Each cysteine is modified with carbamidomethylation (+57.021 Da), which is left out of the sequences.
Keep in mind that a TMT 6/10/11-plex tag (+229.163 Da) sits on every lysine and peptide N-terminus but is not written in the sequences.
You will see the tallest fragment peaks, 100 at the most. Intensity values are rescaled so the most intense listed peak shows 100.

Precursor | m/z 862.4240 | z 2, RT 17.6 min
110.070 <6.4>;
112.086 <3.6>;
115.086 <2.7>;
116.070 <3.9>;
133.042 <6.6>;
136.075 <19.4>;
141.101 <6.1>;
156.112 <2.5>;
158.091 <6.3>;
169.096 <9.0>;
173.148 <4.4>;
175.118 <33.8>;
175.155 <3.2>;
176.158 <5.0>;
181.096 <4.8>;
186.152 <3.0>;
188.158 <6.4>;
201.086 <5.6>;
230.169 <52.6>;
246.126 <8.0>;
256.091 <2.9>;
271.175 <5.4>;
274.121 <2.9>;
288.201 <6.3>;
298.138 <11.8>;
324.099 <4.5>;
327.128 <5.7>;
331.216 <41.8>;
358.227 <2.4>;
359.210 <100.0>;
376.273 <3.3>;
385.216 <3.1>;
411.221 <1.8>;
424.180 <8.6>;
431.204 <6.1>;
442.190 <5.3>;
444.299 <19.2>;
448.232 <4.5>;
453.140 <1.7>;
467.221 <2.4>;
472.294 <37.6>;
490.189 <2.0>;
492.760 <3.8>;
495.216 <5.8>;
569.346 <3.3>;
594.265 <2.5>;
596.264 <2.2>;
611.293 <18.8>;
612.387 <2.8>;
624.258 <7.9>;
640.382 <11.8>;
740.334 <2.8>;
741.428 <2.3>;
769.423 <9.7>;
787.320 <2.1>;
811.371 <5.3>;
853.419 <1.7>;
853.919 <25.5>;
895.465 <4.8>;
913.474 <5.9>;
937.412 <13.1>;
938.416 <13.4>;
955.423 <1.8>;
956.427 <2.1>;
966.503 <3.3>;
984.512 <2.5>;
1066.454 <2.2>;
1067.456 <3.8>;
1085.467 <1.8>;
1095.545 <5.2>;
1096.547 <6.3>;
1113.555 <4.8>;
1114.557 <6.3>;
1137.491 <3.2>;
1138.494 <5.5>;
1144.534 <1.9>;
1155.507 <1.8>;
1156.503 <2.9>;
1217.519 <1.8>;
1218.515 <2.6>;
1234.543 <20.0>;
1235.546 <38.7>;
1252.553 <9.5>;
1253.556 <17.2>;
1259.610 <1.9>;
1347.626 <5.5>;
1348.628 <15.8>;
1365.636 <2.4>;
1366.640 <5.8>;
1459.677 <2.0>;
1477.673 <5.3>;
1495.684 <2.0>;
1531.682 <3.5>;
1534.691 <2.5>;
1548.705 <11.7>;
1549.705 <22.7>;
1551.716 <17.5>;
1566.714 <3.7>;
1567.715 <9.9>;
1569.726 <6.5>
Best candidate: not identified

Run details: Proteins were digested with trypsin. How were the ions fragmented? By HCD.